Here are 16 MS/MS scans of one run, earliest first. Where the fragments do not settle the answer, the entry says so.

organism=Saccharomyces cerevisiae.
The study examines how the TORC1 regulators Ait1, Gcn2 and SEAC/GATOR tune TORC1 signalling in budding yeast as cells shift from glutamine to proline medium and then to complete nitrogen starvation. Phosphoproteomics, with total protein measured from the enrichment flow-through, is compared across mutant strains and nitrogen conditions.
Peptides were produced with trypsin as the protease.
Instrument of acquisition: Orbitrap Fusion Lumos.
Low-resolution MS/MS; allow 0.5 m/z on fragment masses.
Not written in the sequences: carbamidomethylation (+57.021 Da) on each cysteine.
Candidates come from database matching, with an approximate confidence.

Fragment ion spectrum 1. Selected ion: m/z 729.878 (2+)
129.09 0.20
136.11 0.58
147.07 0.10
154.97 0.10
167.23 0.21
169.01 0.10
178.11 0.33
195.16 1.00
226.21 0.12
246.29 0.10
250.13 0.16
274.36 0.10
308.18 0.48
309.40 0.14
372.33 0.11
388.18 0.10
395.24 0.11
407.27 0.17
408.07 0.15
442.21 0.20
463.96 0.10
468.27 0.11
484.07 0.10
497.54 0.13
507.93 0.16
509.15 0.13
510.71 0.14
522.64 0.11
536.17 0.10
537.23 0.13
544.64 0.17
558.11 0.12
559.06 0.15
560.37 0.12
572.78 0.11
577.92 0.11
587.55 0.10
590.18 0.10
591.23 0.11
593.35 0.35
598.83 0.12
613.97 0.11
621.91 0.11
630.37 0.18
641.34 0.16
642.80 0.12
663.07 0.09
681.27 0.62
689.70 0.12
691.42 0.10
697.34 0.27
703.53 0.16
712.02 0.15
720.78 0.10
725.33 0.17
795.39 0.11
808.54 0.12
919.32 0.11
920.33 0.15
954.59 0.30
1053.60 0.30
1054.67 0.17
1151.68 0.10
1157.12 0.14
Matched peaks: y1-18 = 129.09, y1 = 147.07, a2 = 167.23, b2 = 195.16, y2 = 246.29, b3 = 308.18, b4 = 407.27, y4 = 442.21, b5 = 536.17, y5-18 = 591.23, precursor-98^2 = 681.27, y7-98 = 697.34, b7-18 = 703.53, precursor-18^2 = 720.78, y7 = 795.39, y9-98 = 954.59, y10-98 = 1053.60, y10-98 isotope = 1054.67, y10 = 1151.68
Leading candidate: GHIVEKGES(+79.97)PVVK, 99%
Chemical formula: C61H104N17O22P
Matched intensity: 43%
Cleavages seen: 8 of 12
Order taken from the database: G1-H2, G7-S9, P10-V11

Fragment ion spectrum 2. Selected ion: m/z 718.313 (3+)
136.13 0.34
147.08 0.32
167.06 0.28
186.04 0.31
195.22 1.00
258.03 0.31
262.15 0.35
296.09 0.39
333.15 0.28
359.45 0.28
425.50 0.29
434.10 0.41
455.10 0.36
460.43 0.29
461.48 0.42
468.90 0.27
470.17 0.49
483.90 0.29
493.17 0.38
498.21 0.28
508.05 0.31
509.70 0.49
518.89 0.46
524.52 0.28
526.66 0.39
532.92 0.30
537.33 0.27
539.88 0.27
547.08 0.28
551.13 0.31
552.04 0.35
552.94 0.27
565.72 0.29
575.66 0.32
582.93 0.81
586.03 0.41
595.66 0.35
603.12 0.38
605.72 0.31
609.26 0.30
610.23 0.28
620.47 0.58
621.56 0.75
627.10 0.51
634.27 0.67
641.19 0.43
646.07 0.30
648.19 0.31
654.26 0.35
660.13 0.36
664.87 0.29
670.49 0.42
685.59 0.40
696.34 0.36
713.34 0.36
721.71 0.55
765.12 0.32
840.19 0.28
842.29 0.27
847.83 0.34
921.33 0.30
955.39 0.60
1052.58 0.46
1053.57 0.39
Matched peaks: Imm-Y = 136.13, a2 or y3^2 = 167.06, b2 = 195.22, y2 = 262.15, b3 = 296.09, y3 = 333.15, b9^2 or y11-18^3 = 460.43, y4 or b5 = 470.17, y13^3 = 524.52, y9^2 = 526.66, b10^2 or b11-98^2 = 551.13, precursor-98^3 = 685.59, y6 = 713.34, y14^2 or b15^2 = 842.29, y8 = 955.39, y9 = 1052.58, y9 isotope = 1053.57
Leading candidate: GHTSSISSYT(+79.97)PNQNEHASR, 40% or GHTSSISSY(+79.97)TPNQNEHASR, 25% or GHTSSISS(+79.97)YTPNQNEHASR, 10% or GHTSSIS(+79.97)SYTPNQNEHASR, 5%
The site of the modification is ambiguous.

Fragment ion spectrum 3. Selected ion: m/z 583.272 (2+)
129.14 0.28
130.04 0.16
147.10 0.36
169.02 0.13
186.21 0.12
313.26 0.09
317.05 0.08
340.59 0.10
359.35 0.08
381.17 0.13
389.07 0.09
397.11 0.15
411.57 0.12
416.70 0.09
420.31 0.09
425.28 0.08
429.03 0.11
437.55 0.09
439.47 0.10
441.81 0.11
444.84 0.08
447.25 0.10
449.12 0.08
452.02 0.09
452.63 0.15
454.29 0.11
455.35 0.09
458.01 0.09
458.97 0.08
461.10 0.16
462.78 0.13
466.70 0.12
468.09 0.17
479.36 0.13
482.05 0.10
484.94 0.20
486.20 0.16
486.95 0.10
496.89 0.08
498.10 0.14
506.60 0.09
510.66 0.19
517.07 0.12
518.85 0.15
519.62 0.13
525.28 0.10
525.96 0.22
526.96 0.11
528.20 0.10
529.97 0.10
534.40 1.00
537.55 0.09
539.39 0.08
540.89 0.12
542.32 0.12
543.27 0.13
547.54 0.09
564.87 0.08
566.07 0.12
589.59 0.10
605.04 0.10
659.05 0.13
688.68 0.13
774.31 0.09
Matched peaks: a1 or y1-18 = 129.14, y1 = 147.10, b3-98 = 313.26, y3 = 381.17, y4 = 468.09, b4 = 498.10, precursor-98^2 = 534.40, b8-98 = 774.31
Leading candidate: RS(+79.97)SSSISSFK, 35% or RSS(+79.97)SSISSFK, 25% or RSSS(+79.97)SISSFK, 20% or RSSSS(+79.97)ISSFK, 15%
The site of the modification is ambiguous.

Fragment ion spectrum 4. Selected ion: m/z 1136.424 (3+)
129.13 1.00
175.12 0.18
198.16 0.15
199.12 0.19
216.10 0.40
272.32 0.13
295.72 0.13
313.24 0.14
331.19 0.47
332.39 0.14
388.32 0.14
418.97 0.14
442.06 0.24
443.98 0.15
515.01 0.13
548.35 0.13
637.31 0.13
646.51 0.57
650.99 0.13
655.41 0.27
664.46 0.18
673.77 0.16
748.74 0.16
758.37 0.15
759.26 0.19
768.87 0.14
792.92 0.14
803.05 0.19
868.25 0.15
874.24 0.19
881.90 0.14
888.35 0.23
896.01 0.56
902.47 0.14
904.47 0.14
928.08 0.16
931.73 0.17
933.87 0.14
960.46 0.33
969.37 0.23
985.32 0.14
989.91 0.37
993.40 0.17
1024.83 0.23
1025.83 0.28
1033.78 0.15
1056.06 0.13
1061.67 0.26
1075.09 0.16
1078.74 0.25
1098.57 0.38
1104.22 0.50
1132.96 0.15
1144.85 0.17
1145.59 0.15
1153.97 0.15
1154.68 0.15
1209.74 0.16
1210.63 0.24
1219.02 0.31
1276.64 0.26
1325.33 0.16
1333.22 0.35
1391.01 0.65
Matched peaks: y1 = 175.12, b2-18 = 198.16, b2-17 = 199.12, b2 = 216.10, y2-18 or b3-18 = 313.24, y2 or b3 = 331.19, y6^2 = 388.32, y10^2 = 646.51, y6-17 = 758.37, b7 = 759.26, b8 = 874.24, y15-98^2 = 896.01, y7 = 904.47, y16-98^2 or y23^3 = 960.46, b9-18 or b17-18^2 = 985.32, y17-98^2 = 1024.83, precursor-98^3 = 1104.22, y19-98^2 = 1153.97, y21^2 = 1325.33, y22-98^2 = 1333.22, y23-98^2 = 1391.01
Leading candidate: SKDAQDNDEEEEEGES(+79.97)DEEEEEGEEERR, 98%
Chemical formula: C126H192N37O72P
Matched intensity: 40%
Cleavages seen: 7 of 27
Order taken from the database: S1-K2, D3-N7, E9-E18, G23-R27

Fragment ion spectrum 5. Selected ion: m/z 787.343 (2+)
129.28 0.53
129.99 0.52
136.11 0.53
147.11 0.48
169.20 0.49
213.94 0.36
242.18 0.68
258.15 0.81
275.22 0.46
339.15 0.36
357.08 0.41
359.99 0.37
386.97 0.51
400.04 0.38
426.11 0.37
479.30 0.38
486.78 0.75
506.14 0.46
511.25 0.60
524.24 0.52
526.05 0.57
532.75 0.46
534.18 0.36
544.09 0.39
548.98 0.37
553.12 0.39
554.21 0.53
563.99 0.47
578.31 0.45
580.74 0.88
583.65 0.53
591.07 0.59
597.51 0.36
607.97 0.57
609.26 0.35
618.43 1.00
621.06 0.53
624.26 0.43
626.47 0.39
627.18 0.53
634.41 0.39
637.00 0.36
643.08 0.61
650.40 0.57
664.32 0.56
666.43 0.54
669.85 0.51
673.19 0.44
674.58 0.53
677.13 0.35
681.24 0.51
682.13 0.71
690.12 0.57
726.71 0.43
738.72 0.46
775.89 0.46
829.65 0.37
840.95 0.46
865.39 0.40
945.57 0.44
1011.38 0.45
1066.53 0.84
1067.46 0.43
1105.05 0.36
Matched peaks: y1 = 147.11, b3-98 = 242.18, y2 = 275.22, b4-98 = 339.15, b6-98 = 524.24, y6 = 664.32, precursor-98^2 = 738.72, y8 = 865.39, y10 = 1066.53, y10 isotope = 1067.46
Leading candidate: SAT(+79.97)PANSSNGANFQK, 80% or S(+79.97)ATPANSSNGANFQK, 15%
The site of the modification is ambiguous.

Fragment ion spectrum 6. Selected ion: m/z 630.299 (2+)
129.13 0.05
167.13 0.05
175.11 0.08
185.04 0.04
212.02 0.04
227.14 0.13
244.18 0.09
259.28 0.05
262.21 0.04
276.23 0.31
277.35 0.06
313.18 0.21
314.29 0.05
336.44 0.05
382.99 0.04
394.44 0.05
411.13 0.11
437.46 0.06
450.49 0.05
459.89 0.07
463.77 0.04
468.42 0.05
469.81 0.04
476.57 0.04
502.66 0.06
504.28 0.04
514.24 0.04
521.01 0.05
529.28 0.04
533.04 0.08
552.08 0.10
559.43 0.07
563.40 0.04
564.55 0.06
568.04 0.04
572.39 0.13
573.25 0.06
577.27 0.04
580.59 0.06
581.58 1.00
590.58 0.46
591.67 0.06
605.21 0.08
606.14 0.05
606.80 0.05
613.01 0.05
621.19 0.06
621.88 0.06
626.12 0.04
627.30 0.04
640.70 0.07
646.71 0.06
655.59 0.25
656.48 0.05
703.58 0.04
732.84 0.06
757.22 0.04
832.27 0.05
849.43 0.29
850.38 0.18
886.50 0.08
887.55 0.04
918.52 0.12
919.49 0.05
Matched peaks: y1 = 175.11, b2-17 = 227.14, b2 = 244.18, y2 = 276.23, b3-98 = 313.18, b3 = 411.13, y4 = 504.28, precursor-98^2 = 581.58, y5 = 605.21, y7 = 849.43, y7 isotope = 850.38, b8-98 = 886.50, b8-98 isotope = 887.55, y8-98 = 918.52, y8-98 isotope = 919.49
Leading candidate: SRS(+79.97)PFTVETR, 99%
Chemical formula: C50H83N16O20P
Matched intensity: 46%
Cleavages seen: 6 of 9
Order taken from the database: S1-R2, P4-F5, V7-E8

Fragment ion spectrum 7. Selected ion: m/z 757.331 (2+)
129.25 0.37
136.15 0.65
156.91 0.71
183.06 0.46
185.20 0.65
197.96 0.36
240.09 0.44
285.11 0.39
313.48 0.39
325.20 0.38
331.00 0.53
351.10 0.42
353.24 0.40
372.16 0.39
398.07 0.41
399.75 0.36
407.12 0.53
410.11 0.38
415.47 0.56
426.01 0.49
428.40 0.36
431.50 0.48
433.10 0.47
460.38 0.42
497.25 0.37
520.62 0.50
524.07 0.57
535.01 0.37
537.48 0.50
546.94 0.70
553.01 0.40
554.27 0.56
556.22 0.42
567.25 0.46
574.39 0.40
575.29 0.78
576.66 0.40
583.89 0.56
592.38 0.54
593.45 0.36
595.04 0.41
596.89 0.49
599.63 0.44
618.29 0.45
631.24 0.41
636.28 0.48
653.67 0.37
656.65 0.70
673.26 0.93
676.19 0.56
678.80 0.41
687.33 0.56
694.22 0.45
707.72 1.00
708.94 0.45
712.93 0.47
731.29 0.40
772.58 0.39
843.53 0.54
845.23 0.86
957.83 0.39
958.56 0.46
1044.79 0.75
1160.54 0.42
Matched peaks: a2 = 156.91, y3 = 331.00, y5 = 546.94, y8-98 = 845.23
Leading candidate: IAASDINS(+79.97)DSEPSK, 65% or IAASDINSDS(+79.97)EPSK, 25%
The site of the modification is ambiguous.

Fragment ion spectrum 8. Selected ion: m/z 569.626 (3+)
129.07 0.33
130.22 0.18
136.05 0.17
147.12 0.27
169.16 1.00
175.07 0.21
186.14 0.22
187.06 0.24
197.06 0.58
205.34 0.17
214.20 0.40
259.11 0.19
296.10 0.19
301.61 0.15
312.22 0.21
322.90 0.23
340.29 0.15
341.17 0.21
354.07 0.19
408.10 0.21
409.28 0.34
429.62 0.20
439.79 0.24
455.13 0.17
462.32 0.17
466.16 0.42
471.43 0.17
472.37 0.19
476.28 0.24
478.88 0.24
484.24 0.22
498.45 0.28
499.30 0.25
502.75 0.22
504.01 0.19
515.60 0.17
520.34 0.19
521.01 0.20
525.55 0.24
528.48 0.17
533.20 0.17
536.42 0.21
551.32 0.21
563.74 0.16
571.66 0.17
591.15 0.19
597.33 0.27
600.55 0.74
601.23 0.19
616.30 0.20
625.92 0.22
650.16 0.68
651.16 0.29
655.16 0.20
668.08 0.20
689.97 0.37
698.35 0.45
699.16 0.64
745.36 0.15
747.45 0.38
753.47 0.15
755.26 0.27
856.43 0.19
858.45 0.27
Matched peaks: y1-18 = 129.07, y1 = 147.12, a2 = 186.14, b2-17 = 197.06, b2 = 214.20, b7-98^2 = 312.22, y13-98^3 or y12^3 = 466.16, y9-98^2 = 528.48, precursor-18^3 = 563.74, y11-98^2 = 600.55, y5 = 616.30, y12-98^2 = 650.16, y12^2 = 699.16, y6 = 745.36, y13^2 = 747.45, y7 = 858.45
Leading candidate: VNPVGSS(+79.97)KLEQNNIK, 60% or VNPVGS(+79.97)SKLEQNNIK, 35%
The site of the modification is ambiguous.

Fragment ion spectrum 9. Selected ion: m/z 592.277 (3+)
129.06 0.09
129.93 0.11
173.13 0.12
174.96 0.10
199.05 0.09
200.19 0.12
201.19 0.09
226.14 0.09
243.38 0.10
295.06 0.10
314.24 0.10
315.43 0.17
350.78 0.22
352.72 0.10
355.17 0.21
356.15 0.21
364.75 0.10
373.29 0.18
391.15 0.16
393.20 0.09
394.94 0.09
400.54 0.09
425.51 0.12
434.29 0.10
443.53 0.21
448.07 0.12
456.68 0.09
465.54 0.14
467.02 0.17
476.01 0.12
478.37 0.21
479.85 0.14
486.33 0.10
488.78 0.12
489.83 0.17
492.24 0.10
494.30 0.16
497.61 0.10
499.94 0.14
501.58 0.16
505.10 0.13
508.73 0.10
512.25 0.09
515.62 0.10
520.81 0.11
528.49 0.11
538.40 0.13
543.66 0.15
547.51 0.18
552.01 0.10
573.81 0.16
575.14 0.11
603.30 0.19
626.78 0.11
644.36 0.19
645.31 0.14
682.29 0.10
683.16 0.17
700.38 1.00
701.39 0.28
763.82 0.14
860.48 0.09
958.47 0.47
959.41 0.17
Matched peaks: a1 = 129.06, y1 = 174.96, b2-18 = 226.14, y3-18 = 355.17, y3 = 373.29, y7^2 = 400.54, b8^2 = 488.78, y9^2 = 515.62, b9^2 = 538.40, y5 = 603.30, y6 = 700.38, b8-18 = 958.47, b8-18 isotope = 959.41
Leading candidate: RSSS(+79.97)FTETVPTEPTR, 35% or RS(+79.97)SSFTETVPTEPTR, 30% or RSS(+79.97)SFTETVPTEPTR, 20% or RSSSFT(+79.97)ETVPTEPTR, 10%
The site of the modification is ambiguous.

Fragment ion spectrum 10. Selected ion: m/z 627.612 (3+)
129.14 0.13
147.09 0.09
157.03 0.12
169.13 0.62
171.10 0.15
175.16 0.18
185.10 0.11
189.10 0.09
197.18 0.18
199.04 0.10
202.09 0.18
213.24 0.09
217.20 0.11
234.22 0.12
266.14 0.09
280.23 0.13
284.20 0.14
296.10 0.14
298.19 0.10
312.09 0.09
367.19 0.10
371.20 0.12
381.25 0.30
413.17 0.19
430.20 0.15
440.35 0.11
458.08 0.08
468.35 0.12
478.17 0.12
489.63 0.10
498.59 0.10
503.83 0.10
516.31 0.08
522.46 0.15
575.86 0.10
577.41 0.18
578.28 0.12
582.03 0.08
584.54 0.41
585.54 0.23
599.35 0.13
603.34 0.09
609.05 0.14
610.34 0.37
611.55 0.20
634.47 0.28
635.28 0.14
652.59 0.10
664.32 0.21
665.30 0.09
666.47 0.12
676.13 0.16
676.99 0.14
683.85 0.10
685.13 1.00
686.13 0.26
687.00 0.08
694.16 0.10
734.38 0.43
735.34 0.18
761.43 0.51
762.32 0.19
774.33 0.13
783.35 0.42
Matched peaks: y1 = 175.16, b2-17 = 185.10, b2 = 202.09, b3-17 = 298.19, y5 = 577.41, y6 = 664.32, y6 isotope = 665.30, y7 = 761.43, y7 isotope = 762.32
Leading candidate: SNIS(+79.97)TKS(+79.97)LEPSSESVR, 45% or SNIST(+79.97)KS(+79.97)LEPSSESVR, 30% or SNIS(+79.97)T(+79.97)KSLEPSSESVR, 10%
The site of the modification is ambiguous.

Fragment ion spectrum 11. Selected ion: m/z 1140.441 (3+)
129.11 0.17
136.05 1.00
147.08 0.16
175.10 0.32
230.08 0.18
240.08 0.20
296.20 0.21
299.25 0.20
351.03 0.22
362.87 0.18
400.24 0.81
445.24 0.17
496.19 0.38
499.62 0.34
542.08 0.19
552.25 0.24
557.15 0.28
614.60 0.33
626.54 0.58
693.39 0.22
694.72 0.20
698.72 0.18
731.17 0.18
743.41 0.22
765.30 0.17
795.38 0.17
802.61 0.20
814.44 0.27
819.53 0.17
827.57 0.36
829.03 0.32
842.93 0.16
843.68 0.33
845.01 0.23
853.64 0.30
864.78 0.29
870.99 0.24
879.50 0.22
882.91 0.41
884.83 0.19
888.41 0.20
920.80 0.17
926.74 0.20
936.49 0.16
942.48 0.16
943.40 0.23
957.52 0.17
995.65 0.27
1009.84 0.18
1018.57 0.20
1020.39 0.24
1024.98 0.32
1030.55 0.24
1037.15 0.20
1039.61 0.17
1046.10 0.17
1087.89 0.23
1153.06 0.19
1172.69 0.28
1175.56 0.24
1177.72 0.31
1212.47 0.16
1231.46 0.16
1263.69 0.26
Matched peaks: Imm-Y = 136.05, y1 = 175.10, y3 = 400.24, y7 = 814.44, y8 = 942.48, b16^2 = 943.40
Leading candidate: GEYYNQDNNDGLEEDES(+79.97)ES(+79.97)EQEADVPKR, 20% or GEYY(+79.97)NQDNNDGLEEDESES(+79.97)EQEADVPKR, 15% or GEYY(+79.97)NQDNNDGLEEDES(+79.97)ESEQEADVPKR, 15% or GEY(+79.97)YNQDNNDGLEEDESES(+79.97)EQEADVPKR, 15%
The site of the modification is ambiguous.

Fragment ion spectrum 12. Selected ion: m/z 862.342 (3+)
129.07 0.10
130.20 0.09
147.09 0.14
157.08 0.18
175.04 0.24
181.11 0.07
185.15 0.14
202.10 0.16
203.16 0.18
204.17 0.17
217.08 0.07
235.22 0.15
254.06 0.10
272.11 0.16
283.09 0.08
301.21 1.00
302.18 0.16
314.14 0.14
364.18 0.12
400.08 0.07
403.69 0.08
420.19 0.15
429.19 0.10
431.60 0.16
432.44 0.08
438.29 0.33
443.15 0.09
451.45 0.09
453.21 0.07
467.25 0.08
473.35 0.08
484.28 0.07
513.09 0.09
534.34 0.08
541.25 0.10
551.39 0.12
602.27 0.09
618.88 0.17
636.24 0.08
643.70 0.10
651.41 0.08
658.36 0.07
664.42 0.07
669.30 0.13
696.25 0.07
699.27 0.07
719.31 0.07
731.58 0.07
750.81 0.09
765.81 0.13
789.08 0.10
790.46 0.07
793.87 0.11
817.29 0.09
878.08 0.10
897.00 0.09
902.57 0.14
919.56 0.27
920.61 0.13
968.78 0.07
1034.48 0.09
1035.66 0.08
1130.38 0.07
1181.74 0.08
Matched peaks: y1-18 = 129.07, y1 = 147.09, a2 = 175.04, b2-18 = 185.15, b2 = 203.16, y2 = 204.17, b3-18 = 272.11, y3 = 301.21, y4 = 438.29, b9-98^2 = 467.25, b5-98 = 473.35, y5-17 = 534.34, y5 = 551.39, b6-98 = 602.27, y6 = 664.42, y9-17 = 902.57, y9 = 919.56, y9 isotope = 920.61, b18-98^2 = 968.78, y10 = 1034.48, y11 = 1181.74
Leading candidate: DSSNS(+79.97)EDSEDEEM(+15.99)DGPTLLHPGK, 50% or DSSNSEDS(+79.97)EDEEM(+15.99)DGPTLLHPGK, 30% or DSS(+79.97)NSEDSEDEEM(+15.99)DGPTLLHPGK, 20%
The site of the modification is ambiguous.

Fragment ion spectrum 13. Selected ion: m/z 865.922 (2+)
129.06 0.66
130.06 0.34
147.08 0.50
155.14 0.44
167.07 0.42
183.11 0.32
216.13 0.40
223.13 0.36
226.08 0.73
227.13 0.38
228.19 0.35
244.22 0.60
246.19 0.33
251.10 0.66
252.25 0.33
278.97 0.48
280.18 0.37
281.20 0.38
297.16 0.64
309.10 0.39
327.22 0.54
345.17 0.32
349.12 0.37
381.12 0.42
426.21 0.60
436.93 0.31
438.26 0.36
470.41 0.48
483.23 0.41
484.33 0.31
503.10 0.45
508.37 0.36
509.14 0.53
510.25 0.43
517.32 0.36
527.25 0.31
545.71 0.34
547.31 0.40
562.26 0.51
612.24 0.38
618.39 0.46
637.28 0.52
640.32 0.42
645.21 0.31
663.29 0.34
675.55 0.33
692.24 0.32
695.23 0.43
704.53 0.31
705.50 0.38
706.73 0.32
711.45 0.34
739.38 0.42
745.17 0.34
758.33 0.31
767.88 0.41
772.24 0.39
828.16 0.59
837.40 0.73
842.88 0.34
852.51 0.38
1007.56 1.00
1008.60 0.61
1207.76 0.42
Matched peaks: y1-18 = 129.06, y1 = 147.08, b2-98 = 183.11, y2 = 246.19, b2 = 281.20, b3-98 = 297.16, b4-98 = 426.21, b5-98 = 527.25, y5 = 562.26, y6 = 663.29, y8 = 837.40, y10 = 1007.56, y10 isotope = 1008.60, y12 = 1207.76
Leading candidate: S(+79.97)INETVGLSSTTNTVK, 98%
Chemical formula: C68H120N19O31P
Matched intensity: 26%
Cleavages seen: 8 of 15
Order taken from the database: S1-I2, N3-E4, T5-V6, G7-L8, T12-T14

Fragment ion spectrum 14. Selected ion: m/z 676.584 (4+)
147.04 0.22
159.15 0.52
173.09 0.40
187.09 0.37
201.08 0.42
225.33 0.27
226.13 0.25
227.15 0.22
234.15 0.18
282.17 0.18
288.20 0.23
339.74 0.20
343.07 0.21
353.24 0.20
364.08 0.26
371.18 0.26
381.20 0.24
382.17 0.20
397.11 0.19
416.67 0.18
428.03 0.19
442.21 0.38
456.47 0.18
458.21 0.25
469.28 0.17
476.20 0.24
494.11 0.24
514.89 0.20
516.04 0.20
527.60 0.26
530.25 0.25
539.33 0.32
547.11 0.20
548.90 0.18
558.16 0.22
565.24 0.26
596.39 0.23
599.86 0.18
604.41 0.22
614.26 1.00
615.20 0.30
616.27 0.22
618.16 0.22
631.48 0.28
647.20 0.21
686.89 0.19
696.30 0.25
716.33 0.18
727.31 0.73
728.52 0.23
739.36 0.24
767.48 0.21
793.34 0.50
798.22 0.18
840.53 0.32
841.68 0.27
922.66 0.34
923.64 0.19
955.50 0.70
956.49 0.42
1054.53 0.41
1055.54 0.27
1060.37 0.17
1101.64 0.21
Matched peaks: y1 = 147.04, a2 = 159.15, b2 = 187.09, y2 = 234.15, b3-18 = 282.17, y3 = 371.18, y4 = 442.21, y6 = 614.26, y6 isotope = 615.20, b13-18^2 = 716.33, y7 = 727.31, y8 = 840.53, y9 = 955.50, y9 isotope = 956.49, y10 = 1054.53, y10 isotope = 1055.54
Leading candidate: VSLSS(+79.97)PKSPQENDTVVDILGDAHSK, 35% or VSLSSPKS(+79.97)PQENDTVVDILGDAHSK, 35% or VSLS(+79.97)SPKSPQENDTVVDILGDAHSK, 10%
The site of the modification is ambiguous.

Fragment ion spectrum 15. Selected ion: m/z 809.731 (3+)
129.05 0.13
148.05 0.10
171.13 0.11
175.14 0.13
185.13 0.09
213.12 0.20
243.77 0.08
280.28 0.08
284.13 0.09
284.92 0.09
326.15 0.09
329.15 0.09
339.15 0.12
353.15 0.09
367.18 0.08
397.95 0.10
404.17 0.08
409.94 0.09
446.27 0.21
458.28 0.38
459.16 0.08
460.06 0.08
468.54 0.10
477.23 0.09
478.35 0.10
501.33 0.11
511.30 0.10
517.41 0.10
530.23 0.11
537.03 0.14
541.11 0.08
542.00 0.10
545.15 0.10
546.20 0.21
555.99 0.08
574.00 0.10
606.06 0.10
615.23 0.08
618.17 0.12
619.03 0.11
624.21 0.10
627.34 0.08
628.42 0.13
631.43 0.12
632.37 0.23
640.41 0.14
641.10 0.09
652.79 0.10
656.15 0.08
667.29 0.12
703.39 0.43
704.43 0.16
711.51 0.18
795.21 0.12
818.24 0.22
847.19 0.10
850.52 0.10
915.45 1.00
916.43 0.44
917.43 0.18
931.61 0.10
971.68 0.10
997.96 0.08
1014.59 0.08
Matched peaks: b2 = 171.13, y1 = 175.14, y8^2 = 409.94, y4 = 446.27, y9^2 = 458.28, b6-98 = 511.30, y6-17 = 615.23, y6 = 632.37, y7 = 703.39, y7 isotope = 704.43, b8 = 850.52, y9 = 915.45, y9 isotope = 916.43, y10 = 1014.59
Leading candidate: VASSS(+79.97)PLKPTS(+79.97)PTVPDASVASLR, 45% or VAS(+79.97)SSPLKPTS(+79.97)PTVPDASVASLR, 15% or VASS(+79.97)SPLKPTS(+79.97)PTVPDASVASLR, 15% or VASSS(+79.97)PLKPTSPT(+79.97)VPDASVASLR, 5%
The site of the modification is ambiguous.

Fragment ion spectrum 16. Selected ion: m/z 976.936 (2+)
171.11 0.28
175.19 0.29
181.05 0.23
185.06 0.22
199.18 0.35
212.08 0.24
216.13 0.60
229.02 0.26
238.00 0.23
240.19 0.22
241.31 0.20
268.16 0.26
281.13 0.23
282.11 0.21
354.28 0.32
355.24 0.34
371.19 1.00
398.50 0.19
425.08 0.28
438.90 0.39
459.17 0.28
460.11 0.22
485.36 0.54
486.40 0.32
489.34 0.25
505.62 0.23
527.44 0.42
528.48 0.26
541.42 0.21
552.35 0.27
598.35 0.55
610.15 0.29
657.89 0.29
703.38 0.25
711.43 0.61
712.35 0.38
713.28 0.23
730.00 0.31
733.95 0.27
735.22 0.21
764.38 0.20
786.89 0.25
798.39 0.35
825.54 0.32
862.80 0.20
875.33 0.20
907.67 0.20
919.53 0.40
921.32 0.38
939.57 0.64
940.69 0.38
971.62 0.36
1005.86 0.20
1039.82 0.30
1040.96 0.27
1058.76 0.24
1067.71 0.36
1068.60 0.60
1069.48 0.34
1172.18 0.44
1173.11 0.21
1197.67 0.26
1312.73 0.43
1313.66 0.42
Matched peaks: y1 = 175.19, b2 = 216.13, y3 = 371.19, y4 = 485.36, y5 = 598.35, y6 = 711.43, y8 = 939.57, y8 isotope = 940.69, y9 = 1068.60, y9 isotope = 1069.48, y10 = 1197.67, y11 = 1312.73, y11 isotope = 1313.66
Leading candidate: SQES(+79.97)EDEEDIIINPVR, 85% or S(+79.97)QESEDEEDIIINPVR, 10%
The site of the modification is ambiguous.
Chemical formula: C77H126N21O36P
Matched intensity: 32%
Cleavages seen: 10 of 15
Order taken from the database: S1-Q2, E3-E5, D9-I10, P14-V15